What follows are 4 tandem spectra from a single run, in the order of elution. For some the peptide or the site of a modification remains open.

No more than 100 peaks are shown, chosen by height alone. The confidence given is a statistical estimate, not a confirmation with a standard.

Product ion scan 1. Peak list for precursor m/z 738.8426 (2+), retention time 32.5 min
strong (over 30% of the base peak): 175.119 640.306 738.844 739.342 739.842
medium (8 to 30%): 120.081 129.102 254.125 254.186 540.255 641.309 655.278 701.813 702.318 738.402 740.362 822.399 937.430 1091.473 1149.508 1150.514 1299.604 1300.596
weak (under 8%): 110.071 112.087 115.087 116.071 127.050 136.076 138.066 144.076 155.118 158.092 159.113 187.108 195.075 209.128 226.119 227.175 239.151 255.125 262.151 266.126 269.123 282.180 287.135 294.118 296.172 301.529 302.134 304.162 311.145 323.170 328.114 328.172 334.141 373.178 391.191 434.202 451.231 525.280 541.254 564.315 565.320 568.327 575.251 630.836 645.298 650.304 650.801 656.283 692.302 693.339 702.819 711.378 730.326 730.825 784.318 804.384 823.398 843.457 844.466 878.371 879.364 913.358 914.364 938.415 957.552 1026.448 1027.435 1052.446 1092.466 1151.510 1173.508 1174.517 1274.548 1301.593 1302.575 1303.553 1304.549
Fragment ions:
y1: 175.12
y2: 304.16
y3: 451.23
y4: 564.32
y6: 822.40
y7: 937.43
y8: 1052.45
y9: 1149.51
y9²⁺: 575.25
b2: 328.17
b4: 540.26
b5: 655.28
b6: 784.32
b7: 913.36
b8: 1026.45
b9: 1173.51
b10: 1302.58
y1-NH3: 158.09
y2-NH3: 287.14
y3-NH3: 434.20
y6-H2O: 804.38
b2-NH3: 311.15
a1: 144.08
prec-NH3²⁺: 730.33
prec²⁺: 738.84
internal PDD: 328.11
imm(R-NH3): 112.09
imm(F): 120.08
b4 iso1: 541.25
y4 iso1: 565.32
b5 iso1: 656.28
prec-NH3²⁺ iso1: 730.83
prec²⁺ iso1: 739.34
prec²⁺ iso2: 739.84
y6 iso1: 823.40
b7 iso1: 914.36
y9 iso1: 1150.51
y9 iso2: 1151.51
b9 iso1: 1174.52
Putative IDs: {"[+57.0215]-NRPDDEELFER": "likely, 65%"}

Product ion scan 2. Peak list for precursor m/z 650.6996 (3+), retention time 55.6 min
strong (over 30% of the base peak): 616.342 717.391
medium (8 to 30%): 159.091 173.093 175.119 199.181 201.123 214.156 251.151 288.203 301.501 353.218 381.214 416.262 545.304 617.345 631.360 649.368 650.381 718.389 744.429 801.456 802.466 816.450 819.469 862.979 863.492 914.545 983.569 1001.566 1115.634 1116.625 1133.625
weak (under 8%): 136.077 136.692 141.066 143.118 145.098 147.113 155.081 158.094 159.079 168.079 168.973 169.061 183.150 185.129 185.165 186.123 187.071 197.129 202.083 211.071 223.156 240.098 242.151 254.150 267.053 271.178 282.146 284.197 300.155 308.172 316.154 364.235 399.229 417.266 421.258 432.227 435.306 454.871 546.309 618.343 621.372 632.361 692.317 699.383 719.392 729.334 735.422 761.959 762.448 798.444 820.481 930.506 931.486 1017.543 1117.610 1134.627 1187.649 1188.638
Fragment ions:
y1: 175.12
y2: 288.20
y3: 416.26
y4: 545.30
y5: 616.34
y6: 717.39
y7: 816.45
y8: 930.51
y9: 1017.54
y11: 1187.65
b2: 187.07
b3: 300.16
b4: 399.23
b7: 762.45
b8: 819.47
b11: 1133.63
y1-NH3: 158.09
y2-NH3: 271.18
y6-H2O: 699.38
y7-H2O: 798.44
b2-H2O: 169.06
b3-H2O: 282.15
b4-H2O: 381.21
b6-H2O: 631.36
b7-H2O: 744.43
b8-H2O: 801.46
b9-H2O: 914.55
b10-H2O: 1001.57
b11-H2O: 1115.63
a2: 159.08
internal TA-CO: 145.10
internal TA-H2O: 155.08
internal TA: 173.09
internal LS: 201.12
internal SN: 202.08
internal QL-CO: 214.16
internal LH-CO: 223.16
internal QL: 242.15
internal LH: 251.15
internal LGL: 284.20
internal HLG: 308.17
internal LHL: 364.24
internal LHLG: 421.26
y3 iso1: 417.27
y4 iso1: 546.31
y5 iso1: 617.35
y5 iso2: 618.34
b6-H2O iso1: 632.36
y6 iso1: 718.39
y6 iso2: 719.39
b8-H2O iso1: 802.47
b11 iso1: 1134.63
Putative IDs: {"EGLVLHLGLSNVTAEQLR via the M+1 peak": "near certain, 99%"}
PTMs: none
Formula: C85H145N25O27
Backbone bonds with an ion: 14 of 17

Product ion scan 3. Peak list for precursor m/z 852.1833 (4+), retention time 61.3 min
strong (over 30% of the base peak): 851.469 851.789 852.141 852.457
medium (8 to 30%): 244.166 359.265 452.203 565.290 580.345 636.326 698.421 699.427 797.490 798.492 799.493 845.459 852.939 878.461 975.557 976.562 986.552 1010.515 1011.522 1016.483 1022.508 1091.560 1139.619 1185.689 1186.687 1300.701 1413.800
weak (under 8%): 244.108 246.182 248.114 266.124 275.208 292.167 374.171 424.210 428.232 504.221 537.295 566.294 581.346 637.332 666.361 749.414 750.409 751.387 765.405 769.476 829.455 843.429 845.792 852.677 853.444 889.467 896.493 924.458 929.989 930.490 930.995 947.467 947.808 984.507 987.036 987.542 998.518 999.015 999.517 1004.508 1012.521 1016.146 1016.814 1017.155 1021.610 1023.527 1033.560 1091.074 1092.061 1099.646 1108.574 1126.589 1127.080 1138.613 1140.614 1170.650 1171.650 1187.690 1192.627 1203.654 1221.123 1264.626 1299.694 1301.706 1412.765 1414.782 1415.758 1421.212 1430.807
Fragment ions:
y2: 246.18
y3: 359.27
y9: 1033.56
y12: 1415.76
y16²⁺: 929.99
y17²⁺: 998.52
y20²⁺: 1091.07
y21²⁺: 1126.59
y21³⁺: 751.39
y27³⁺: 947.47
b3: 266.12
b4: 452.20
b5: 565.29
b6: 636.33
b7: 749.41
b8: 878.46
b10: 1022.51
b29³⁺: 1016.15
y10-H2O: 1171.65
y11-H2O: 1300.70
b3-H2O: 248.11
b10-H2O: 1004.51
a4: 424.21
a5: 537.30
internal PFE: 374.17
internal AGWI: 428.23
b5 iso1: 566.29
b6 iso1: 637.33
y16²⁺ iso1: 930.49
y16²⁺ iso2: 931.00
y27³⁺ iso1: 947.81
y17²⁺ iso1: 999.02
y17²⁺ iso2: 999.52
b29³⁺ iso1: 1016.48
b29³⁺ iso2: 1016.81
b29³⁺ iso3: 1017.16
y11-H2O iso1: 1301.71
Putative IDs: {"HAGWIALESGMAGGAHGIC[+57.0215]LPERPFEVSDLVK via the M+1 peak": "very likely, 90%"}
PTMs: carbamidomethylation on C19
Formula: C151H234N42O44S2
Backbone bonds with an ion: 15 of 31

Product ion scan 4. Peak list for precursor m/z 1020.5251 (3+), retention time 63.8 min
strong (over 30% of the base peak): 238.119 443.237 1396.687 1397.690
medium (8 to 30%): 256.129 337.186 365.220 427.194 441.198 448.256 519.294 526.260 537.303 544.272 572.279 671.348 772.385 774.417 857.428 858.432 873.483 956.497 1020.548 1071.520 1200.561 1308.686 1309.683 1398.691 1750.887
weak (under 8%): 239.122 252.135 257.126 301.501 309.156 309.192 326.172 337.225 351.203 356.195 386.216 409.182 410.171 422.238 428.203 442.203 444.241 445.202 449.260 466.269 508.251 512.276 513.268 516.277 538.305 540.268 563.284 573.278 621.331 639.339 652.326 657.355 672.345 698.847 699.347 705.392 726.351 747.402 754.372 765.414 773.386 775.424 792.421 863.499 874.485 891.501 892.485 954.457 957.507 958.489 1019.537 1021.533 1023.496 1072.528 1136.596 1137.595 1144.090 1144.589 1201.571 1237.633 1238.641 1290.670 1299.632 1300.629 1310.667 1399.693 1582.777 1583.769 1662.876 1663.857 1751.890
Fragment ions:
y4: 386.22
y5: 443.24
y6: 572.28
y7: 671.35
y8: 857.43
y9: 956.50
y10: 1071.52
y11: 1200.56
y12: 1299.63
y13: 1396.69
y13²⁺: 698.85
y15: 1582.78
y17: 1750.89
y23²⁺: 1144.09
b6: 445.20
b7: 544.27
b8: 657.36
b9: 772.39
b13: 1136.60
b14: 1237.63
b15: 1308.69
b19: 1662.88
b6-H2O: 427.19
b7-H2O: 526.26
b9-H2O: 754.37
b15-H2O: 1290.67
a7: 516.28
internal PAS-H2O: 238.12
internal PPG: 252.14
internal PAS: 256.13
internal AGGA: 257.13
internal LDP: 326.17
internal PPGL: 365.22
internal PVED: 441.20
internal PPGLT: 466.27
internal PPGLTA: 537.30
internal PVEDV: 540.27
internal PVEDVW: 726.35
internal PAS-H2O iso1: 239.12
internal PVED iso1: 442.20
y5 iso1: 444.24
internal PPGLTA iso1: 538.31
y6 iso1: 573.28
y7 iso1: 672.35
y13²⁺ iso1: 699.35
b9 iso1: 773.39
y8 iso1: 858.43
y9 iso1: 957.51
y10 iso1: 1072.53
b13 iso1: 1137.60
y23²⁺ iso1: 1144.59
y11 iso1: 1201.57
b14 iso1: 1238.64
y12 iso1: 1300.63
b15 iso1: 1309.68
y13 iso1: 1397.69
y13 iso2: 1398.69
y13 iso3: 1399.69
y15 iso1: 1583.77
y17 iso1: 1751.89
Putative IDs: {"STAGGAVLDPPGLTAPASVPVEDVWVEGPGGR via the M+1 peak": "near certain, 99%"}
PTMs: none
Formula: C135H212N36O45
Backbone bonds with an ion: 18 of 31

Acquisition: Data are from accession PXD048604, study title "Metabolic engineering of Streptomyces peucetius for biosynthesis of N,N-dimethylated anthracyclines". Sample organism: Streptomyces peucetius subsp. caesius. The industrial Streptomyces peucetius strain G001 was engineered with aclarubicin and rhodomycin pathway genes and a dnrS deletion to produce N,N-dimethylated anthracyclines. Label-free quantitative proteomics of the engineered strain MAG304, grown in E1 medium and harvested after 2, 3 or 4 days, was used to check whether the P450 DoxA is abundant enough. The proteins had been digested by trypsin. Which instrument and fragmentation? Q Exactive HF and HCD.